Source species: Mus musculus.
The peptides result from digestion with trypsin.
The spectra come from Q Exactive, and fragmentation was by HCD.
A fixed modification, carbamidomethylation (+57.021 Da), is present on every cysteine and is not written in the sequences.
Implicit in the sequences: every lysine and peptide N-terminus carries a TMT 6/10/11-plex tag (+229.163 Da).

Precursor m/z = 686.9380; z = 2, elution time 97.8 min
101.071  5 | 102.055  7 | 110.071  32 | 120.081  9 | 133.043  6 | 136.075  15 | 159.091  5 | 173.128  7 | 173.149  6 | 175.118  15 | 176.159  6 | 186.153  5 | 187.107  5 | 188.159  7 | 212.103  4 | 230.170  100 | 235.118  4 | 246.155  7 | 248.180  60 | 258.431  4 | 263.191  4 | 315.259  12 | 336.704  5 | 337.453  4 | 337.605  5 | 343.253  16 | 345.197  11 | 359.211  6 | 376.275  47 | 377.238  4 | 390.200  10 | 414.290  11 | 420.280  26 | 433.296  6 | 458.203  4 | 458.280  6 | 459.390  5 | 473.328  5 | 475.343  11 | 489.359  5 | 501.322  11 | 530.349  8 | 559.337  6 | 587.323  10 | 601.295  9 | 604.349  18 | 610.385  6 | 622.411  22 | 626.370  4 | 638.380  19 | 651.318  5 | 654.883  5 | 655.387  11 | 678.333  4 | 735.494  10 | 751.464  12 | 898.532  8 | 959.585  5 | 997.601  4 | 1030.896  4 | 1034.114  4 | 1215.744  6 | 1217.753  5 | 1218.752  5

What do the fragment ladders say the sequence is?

A neutral mass of 1371.861 Da follows from the precursor at m/z 686.9380 with charge 2+.

y ions in order from the C-terminus, measured from water plus a proton (19.018):
y1 376.275: +357.257 = K(+229.16)
y2 475.343: +99.068 = V
y3 622.411: +147.068 = F
y4 735.494: +113.083 = L/I
y6 959.585: +224.091 = perhaps H + S (order unknown)
From the final y ion to the whole peptide (MH+): 413.28 = perhaps A + L/I, after taking off the terminal +229.16 (order unknown)

b series, reading in from the N-terminus, initial value a proton (1.007):
b1 343.253: +342.246 = L/I with the terminal +229.16
b2 414.290: +71.037 = A
b3 501.322: +87.032 = S
b4 638.380: +137.058 = H
b5 751.464: +113.084 = L/I
b6 898.532: +147.068 = F
b7 997.601: +99.069 = V
Gap from the last b ion to MH+ - H2O: 357.26 = K(+229.16)

Peptide match LASHIFVK; calc. mass 1371.864 Da. The steps do not tell L from I, so the letters chosen there are not shown by the ladders.

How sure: confident
Ions assigned:
| m/z | ion |
|---|---|
| 230.170 | cleaved tag |
| 376.275 | y1 |
| 110.071 | immonium H |
| 622.411 | y3 |
| 638.380 | b4 |
| 343.253 | b1 |
| 315.259 | a1 |
| 751.464 | b5 |
| 475.343 | y2 |
| 414.290 | b2 |
| 501.322 | b3 |
| 735.494 | y4 |
| 120.081 | immonium F |
| 898.532 | b6 |
| 610.385 | a4 |
| 959.585 | y6 |
| 473.328 | a3 |
| 997.601 | b7 |